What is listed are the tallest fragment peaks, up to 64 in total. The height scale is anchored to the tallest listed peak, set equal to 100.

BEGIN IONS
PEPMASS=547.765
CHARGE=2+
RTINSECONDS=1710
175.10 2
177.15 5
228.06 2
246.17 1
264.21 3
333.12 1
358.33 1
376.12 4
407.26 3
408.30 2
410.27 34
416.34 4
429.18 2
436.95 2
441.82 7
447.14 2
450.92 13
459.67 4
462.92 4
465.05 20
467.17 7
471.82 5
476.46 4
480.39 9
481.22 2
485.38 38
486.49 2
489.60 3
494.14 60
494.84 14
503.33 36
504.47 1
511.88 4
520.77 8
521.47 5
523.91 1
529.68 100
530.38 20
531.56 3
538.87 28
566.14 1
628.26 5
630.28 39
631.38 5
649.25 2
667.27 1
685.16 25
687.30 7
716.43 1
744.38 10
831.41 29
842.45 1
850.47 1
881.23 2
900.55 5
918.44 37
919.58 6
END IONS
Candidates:
* RGPVGYGGSSSA - 99%
Elemental formula: C45H71N15O17
Intensity explained: 49%
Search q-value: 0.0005
Source protein: Major ampullate spidroin 3B variant 1 (MaSp3B1, A0A8X6QY90)
Peptide ends: one end was not made by the enzyme
Labelled peaks:
  177.15 y2 +SA
  264.21 y3 +S
  465.05 y6 +GGS
  628.26 y7 +Y
  685.16 y8 +G
  410.27 b4
  467.17 b5 +G
  630.28 b6 +Y
  687.30 b7 +G
  744.38 b8 +G
  831.41 b9 +S
  918.44 b10 +S
  503.33 b11++ +S
  900.55 b10-H2O
  450.92 b10-H2O++
  538.87 precursor-H2O++
  631.38 b6 M+1
  919.58 b10 M+1

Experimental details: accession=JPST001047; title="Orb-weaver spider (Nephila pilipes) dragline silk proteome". Sample: Nephila pilipes. Recorded for this sample: material: dragline silk. The protease here was trypsin. Instrument for these spectra: LTQ Orbitrap. Fragments were measured at unit resolution, so match them within 0.5 m/z.